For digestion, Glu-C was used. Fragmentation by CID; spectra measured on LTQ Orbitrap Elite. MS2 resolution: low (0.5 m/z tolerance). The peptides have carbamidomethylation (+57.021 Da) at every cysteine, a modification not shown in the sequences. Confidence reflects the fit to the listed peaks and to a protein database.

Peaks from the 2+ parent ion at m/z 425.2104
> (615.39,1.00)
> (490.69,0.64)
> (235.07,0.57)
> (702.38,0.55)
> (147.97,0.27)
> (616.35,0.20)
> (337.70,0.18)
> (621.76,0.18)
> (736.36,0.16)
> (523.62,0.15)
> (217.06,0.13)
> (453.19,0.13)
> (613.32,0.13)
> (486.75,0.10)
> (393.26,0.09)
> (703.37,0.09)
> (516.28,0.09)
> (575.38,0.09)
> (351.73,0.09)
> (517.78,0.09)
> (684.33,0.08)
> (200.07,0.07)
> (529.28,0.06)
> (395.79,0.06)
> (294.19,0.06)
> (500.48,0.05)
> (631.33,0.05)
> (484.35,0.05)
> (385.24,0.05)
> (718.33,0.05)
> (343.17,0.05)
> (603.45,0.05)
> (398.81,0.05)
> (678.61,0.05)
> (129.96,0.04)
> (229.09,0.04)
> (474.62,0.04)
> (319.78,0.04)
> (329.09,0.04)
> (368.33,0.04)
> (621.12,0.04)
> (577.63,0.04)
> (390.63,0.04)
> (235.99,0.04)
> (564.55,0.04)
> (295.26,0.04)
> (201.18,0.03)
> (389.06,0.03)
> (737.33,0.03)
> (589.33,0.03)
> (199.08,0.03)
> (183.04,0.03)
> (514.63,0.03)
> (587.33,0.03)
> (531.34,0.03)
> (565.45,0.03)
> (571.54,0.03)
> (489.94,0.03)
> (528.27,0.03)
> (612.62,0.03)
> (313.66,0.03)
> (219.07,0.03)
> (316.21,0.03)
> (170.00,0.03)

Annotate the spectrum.
147.97 (y1 +E); 235.07 (y2 +S); 736.36 (y6); 229.09 (b2 +ID); 385.24 (b3 +R); 516.28 (b4 +M); 615.39 (b5 +V); 702.38 (b6 +S); 351.73 (b6^2); 217.06 (y2-18); 316.21 (y3-18); 718.33 (y6-18); 684.33 (b6-18); 587.33 (a5); 616.35 (b5 M+1); 703.37 (b6 M+1); 737.33 (y6 M+1)

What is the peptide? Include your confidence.
IDRMVSE (0.99)

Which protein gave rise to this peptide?
Probable heat shock protein ssa1 (ssa1, Q10265), residues 513 to 519.

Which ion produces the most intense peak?
mz=615.39; ion=b5; description=the first 5 residues (IDRMV), charge 1+